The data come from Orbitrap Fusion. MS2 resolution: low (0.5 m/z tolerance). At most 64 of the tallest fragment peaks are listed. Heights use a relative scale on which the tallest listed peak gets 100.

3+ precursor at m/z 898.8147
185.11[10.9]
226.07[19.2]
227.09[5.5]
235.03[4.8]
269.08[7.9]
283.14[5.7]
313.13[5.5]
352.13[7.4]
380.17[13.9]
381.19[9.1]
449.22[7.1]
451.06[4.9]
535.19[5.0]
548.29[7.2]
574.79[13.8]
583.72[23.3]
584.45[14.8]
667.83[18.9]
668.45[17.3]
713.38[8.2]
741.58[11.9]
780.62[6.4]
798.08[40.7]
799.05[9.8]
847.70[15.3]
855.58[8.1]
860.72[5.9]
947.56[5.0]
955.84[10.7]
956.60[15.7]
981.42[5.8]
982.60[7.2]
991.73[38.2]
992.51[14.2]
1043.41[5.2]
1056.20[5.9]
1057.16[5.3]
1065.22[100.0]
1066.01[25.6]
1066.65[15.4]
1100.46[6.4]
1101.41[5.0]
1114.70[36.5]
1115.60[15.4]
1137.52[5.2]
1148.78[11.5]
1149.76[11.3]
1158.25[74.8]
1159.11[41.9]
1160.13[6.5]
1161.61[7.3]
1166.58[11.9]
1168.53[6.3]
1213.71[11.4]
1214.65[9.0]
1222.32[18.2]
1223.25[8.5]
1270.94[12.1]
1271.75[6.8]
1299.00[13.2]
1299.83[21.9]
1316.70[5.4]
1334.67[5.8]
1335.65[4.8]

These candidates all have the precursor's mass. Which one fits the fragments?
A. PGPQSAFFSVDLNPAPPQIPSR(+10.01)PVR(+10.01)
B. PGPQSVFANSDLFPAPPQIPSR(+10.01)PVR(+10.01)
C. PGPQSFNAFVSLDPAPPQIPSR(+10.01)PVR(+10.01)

Answer: B, PGPQSVFANSDLFPAPPQIPSR(+10.01)PVR(+10.01).

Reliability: firm
Assignments: 1065.22 (y19^2), 1158.25 (y21^2), 798.08 (y14^2), 991.73 (y18^2), 1114.70 (y20^2), 667.83 (y12^2), 1222.32 (y22^2), 847.70 (y23^3), 380.17 (b4), 1299.00 (y24^2), 1270.94 (y23^2), 1166.58 (y10), 741.58 (y13^2), 1148.78 (b22-H2O^2 or y10-H2O), 185.11 (y1), 955.84 (y17^2), 713.38 (b7), 855.58 (y15^2), 548.29 (b6-H2O), 449.22 (b5-H2O), 1100.46 (b11), 1056.20 (y19-H2O^2), 1334.67 (y12), 1316.70 (y12-H2O), 1101.41 (b11 M+1), 1335.65 (y12 M+1)